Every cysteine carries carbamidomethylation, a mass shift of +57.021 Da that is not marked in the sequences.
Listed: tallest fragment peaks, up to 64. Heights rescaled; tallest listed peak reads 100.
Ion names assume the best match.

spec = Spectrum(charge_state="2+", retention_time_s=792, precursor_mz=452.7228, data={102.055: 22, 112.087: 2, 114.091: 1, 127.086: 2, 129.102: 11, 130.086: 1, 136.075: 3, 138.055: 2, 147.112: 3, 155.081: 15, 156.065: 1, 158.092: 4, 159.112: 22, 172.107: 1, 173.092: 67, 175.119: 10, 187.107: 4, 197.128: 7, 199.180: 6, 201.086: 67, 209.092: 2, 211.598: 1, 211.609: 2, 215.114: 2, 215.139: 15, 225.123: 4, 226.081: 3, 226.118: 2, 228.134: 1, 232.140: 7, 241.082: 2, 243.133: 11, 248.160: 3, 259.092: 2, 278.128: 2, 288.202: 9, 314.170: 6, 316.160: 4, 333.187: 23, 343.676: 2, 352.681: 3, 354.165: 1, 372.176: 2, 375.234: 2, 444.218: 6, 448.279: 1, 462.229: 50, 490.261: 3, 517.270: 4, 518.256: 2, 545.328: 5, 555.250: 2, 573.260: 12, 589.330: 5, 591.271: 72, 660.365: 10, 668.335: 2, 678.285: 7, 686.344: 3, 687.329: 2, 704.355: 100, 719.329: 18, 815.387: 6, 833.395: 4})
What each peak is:
m/z 175.119: y1 +R
m/z 232.140: y2 +G
m/z 333.187: y3 +T
m/z 462.229: y4 +E
m/z 591.271: y5 +E
m/z 704.355: y6 +L
m/z 352.681: y6 2+
m/z 833.395: y7 +E
m/z 201.086: b2 +AE
m/z 314.170: b3 +L
m/z 158.092: y1-NH3
m/z 215.114: y2-NH3
m/z 316.160: y3-NH3
m/z 444.218: y4-H2O
m/z 573.260: y5-H2O
m/z 686.344: y6-H2O
m/z 687.329: y6-NH3
m/z 343.676: y6-H2O 2+
m/z 815.387: y7-H2O
m/z 173.092: a2
m/z 215.139: int EL-CO
m/z 225.123: int EL-H2O
m/z 241.082: int EE-H2O
m/z 243.133: int EL
m/z 259.092: int EE
m/z 354.165: int ELE-H2O
m/z 372.176: int ELE
m/z 102.055: E immonium
m/z 112.087: R-NH3 immonium
Likeliest peptide: AELEETGR
P(correct): 99%
Precursor error: +1.4 ppm
Cleavages seen: 7 of 7
Protein match: ATP synthase subunit alpha (LOC116299282, A0A6P8ICY6)
Residues: 68-75
Measured neutral mass: 903.431 Da

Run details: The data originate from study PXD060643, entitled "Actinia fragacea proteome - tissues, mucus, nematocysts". The origin of the sample is Actinia fragacea. Sample conditions: material: nematocysts; extract: SDT buffer protein extract, trypsin digest. Enzyme: trypsin. Spectra were acquired on Q Exactive HF.